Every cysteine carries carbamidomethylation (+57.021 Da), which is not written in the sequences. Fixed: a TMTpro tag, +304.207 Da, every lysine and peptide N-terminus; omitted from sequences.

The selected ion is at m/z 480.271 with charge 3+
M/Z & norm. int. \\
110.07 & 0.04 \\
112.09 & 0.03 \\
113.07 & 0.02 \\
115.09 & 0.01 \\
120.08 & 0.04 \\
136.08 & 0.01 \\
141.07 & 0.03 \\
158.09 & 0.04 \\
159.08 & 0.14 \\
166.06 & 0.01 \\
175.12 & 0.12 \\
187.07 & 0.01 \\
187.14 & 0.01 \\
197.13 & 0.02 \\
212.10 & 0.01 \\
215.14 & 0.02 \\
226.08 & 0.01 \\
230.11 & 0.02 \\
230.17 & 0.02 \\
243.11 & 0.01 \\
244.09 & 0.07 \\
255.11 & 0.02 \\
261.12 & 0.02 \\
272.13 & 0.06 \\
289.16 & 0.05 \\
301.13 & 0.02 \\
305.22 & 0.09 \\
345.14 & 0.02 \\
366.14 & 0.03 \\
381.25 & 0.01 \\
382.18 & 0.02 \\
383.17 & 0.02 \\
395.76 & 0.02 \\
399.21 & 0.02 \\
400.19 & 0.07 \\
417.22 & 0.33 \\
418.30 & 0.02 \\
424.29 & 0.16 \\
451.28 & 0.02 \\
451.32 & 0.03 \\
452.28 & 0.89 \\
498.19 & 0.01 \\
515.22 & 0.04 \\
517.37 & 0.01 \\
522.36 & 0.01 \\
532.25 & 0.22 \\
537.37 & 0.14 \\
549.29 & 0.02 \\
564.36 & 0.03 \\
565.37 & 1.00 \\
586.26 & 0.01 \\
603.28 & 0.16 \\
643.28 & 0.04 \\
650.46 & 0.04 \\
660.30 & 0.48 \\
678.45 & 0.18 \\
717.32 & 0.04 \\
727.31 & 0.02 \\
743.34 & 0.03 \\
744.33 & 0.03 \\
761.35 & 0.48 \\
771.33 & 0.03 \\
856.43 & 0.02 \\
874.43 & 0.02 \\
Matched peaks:
175.12 → y1
289.16 → y2
417.22 → y3
532.25 → y4
603.28 → y5
660.30 → y6
761.35 → y7
874.43 → y8
452.28 → b1
565.37 → b2
678.45 → b3
158.09 → y1-NH3
272.13 → y2-NH3
399.21 → y3-H2O
400.19 → y3-NH3
515.22 → y4-NH3
586.26 → y5-NH3
643.28 → y6-NH3
743.34 → y7-H2O
744.33 → y7-NH3
856.43 → y8-H2O
424.29 → a1
537.37 → a2
650.46 → a3
141.07 → int TG-H2O
159.08 → int TG
187.07 → int AD
187.14 → int IT-CO
197.13 → int IT-H2O
212.10 → int TGA-H2O
215.14 → int IT
230.11 → int TGA
243.11 → int QN
244.09 → int DQ
345.14 → int TGAD
112.09 → imm(R-NH3)
120.08 → imm(F)
305.22 → cleaved tag
Putative peptide: FLITGADQNR, 99%
PTMs: only the fixed ones; Elemental formula: C57[13C]7H104N16[15N]2O19; Theoretical neutral mass: 1437.7901 Da; Backbone bonds with an ion: 9 of 9; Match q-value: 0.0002; Protein's organism: Homo sapiens; Measured neutral mass: 1437.791 Da; Order taken from the database: none

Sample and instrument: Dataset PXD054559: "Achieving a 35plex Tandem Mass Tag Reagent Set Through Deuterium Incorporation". The sample originates from Homo sapiens. Conditions of this sample: material: cells. Cleaved with trypsin. Fragmentation = HCD.